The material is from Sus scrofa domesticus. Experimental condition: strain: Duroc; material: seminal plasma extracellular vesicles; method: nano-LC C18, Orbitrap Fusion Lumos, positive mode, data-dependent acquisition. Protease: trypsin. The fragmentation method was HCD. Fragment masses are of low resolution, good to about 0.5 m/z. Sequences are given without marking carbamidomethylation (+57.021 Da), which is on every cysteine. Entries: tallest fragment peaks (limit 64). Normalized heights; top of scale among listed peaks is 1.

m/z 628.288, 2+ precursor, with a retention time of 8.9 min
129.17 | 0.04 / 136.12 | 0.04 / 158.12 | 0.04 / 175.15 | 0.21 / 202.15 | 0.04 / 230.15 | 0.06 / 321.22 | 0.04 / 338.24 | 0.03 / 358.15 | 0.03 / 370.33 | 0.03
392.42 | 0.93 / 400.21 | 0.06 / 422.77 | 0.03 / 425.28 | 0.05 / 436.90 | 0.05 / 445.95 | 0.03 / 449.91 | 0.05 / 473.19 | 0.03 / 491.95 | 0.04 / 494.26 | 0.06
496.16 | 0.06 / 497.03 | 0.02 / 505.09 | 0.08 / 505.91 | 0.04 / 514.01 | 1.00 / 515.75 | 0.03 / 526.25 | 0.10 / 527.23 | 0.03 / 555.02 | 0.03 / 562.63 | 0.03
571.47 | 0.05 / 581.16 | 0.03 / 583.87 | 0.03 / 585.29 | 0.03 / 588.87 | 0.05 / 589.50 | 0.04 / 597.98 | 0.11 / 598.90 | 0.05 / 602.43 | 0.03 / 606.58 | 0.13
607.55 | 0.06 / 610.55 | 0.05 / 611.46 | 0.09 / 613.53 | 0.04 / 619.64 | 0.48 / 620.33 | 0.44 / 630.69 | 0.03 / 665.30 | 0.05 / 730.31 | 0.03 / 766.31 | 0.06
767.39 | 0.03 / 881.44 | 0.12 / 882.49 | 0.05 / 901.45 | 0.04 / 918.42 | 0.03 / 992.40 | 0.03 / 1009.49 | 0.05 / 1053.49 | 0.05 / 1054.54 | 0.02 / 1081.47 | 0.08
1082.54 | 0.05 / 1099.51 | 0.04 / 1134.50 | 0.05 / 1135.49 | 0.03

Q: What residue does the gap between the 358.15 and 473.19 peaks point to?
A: The gap equals 115.04 and corresponds to aspartate (D), which has a residue mass of 115.03.

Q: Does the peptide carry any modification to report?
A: Negative.

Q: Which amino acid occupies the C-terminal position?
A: R = arginine.

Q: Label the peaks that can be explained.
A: imm Y = 136.12, y1-NH3 = 158.12, y1 = 175.15, a2 = 202.15, b2 = 230.15, y2-NH3 = 321.22, y2 = 338.24, b3 = 358.15, y6++ = 392.42, y3 = 425.28, b4 = 473.19, y8-H2O++ = 505.09, y8++ = 514.01, y4 = 526.25, y4 13C = 527.23, precursor-H2O++ = 619.64, y5-NH3 = 665.30, b6 = 730.31, y6-NH3 = 766.31, y6-NH3 13C = 767.39, y7-NH3 = 881.44, y7-NH3 13C = 882.49, b8-NH3 = 901.45, b8 = 918.42, y8-NH3 = 1009.49, a9 = 1053.49, b9 = 1081.47, b9 13C = 1082.54

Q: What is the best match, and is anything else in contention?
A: {"NDQDTRTSYR": "99%"}

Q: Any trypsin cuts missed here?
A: It contains 1, located after R6.

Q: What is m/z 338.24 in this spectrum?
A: The annotation at m/z 338.24 is y2, which stands for the last 2 residues (YR), charge 1+.

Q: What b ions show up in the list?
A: b2, b3, b4, b6, b8 and b9.

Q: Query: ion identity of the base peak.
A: The ion y8++ accounts for m/z 514.01: the last 8 residues (QDTRTSYR), charge 2+.